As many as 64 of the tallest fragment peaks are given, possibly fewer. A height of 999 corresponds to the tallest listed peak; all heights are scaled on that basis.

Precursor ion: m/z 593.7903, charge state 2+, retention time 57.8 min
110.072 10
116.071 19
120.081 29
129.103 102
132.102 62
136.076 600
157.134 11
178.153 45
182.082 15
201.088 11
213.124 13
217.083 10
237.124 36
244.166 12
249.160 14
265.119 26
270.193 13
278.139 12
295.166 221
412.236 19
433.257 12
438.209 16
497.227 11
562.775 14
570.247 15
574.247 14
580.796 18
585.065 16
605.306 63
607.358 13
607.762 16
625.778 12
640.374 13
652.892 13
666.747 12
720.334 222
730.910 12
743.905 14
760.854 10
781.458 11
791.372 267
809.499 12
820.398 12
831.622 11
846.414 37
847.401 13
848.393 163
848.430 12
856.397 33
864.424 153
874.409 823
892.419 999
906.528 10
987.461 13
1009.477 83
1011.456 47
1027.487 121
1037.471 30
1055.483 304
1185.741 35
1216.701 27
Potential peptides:
1. RLYGDDATYL (very high)
Mods: none | Elemental formula: C53H79N13O18 | Calculated mass: 1185.5666 Da | Error: -0.5 ppm | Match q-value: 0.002 | Organism: Homo sapiens | Observed mass: 1185.566 Da
Annotated peaks:
892.42: b8
874.41: b8-H2O
136.08: immonium Y
1055.48: b9
791.37: b7
720.33: b6
295.17: y2
864.42: a8
1027.49: a9
605.31: b5
132.10: y1
237.12: TY-CO internal
1037.47: b9-H2O
265.12: TY internal
270.19: b2
433.26: b3

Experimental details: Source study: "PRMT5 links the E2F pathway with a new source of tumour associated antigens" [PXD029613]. Source species: Homo sapiens. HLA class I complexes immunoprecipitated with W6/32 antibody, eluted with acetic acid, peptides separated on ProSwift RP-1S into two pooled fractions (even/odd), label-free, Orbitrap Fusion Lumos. Experimental condition: strain: HCT116; material: colon cancer cells. The experiment did not involve protease digestion of the sample. The instrument used was Orbitrap Fusion Lumos.